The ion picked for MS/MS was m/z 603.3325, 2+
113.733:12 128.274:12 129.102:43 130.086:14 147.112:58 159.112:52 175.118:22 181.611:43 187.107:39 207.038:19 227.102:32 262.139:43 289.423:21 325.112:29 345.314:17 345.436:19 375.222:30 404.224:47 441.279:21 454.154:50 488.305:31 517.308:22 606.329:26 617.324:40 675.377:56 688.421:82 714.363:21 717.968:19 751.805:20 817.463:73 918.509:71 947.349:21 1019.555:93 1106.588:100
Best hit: VSTTESLLIDK (prob. 0.99)
Mods: none | Formula: C52H92N12O20 | Theoretical neutral mass: 1204.6551 Da | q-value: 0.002 | Peptide ends: one end was not made by the enzyme
Ion assignments: y10 (1106.588); y9 (1019.555); y6 (688.421); y7 (817.463); y8 (918.509); y1 (147.112); a2 (159.112); y1-H2O (129.102); y2 (262.139); b2 (187.107); y4 (488.305); y3 (375.222); y1-NH3 (130.086)

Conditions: Cleavage enzyme: trypsin. Fragmentation: HCD; instrument: Orbitrap Fusion Lumos.